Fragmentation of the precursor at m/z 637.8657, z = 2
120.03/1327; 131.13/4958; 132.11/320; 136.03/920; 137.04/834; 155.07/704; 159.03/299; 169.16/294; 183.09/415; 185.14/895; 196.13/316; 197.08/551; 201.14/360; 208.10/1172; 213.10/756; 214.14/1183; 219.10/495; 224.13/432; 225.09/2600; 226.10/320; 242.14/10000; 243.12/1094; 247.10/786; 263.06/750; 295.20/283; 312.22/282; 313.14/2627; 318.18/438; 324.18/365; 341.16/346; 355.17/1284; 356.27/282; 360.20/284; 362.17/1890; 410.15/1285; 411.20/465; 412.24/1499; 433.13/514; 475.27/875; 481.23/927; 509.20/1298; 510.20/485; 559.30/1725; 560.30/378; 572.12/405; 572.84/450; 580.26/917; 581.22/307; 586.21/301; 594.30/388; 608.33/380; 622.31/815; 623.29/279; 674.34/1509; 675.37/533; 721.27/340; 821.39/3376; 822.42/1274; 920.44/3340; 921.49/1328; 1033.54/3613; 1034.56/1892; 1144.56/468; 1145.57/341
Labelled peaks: 155.07 -> y1 +K(+8.01) | 313.14 -> y3 +AS | 412.24 -> y4 +V | 559.30 -> y5 +F | 674.34 -> y6 +D | 821.39 -> y7 +F | 920.44 -> y8 +V | 1033.54 -> y9 +I | 355.17 -> b3 +LQI | 295.20 -> y3-18 | 1144.56 -> y10-17 | 214.14 -> a2 | 225.09 -> b2-17 or y2-17 | 242.14 -> y2 or b2 | 120.03 -> imm F | 356.27 -> b3 13C | 560.30 -> y5 13C | 675.37 -> y6 13C | 822.42 -> y7 13C | 921.49 -> y8 13C | 1034.56 -> y9 13C | 1145.57 -> y10-17 13C
Interpretation: LQIVFDFVASK(+8.01)
Assignment confidence: 0.99
Alternatives: -
Modified residues: a heavy SILAC label on K11 | Monoisotopic mass: 1273.7162 Da | Mass error: +0.5 ppm | Intensity explained: 58% | Bonds covered: 8 of 10 | Protein: FAS-associated factor 1 (FAF1, Q9UNN5)

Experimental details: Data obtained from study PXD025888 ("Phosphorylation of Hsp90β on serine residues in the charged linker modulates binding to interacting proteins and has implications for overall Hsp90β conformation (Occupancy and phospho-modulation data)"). Sample from Homo sapiens. What were the spectra measured on? Orbitrap Fusion. The fragment scans are low resolution (about ±0.5 m/z).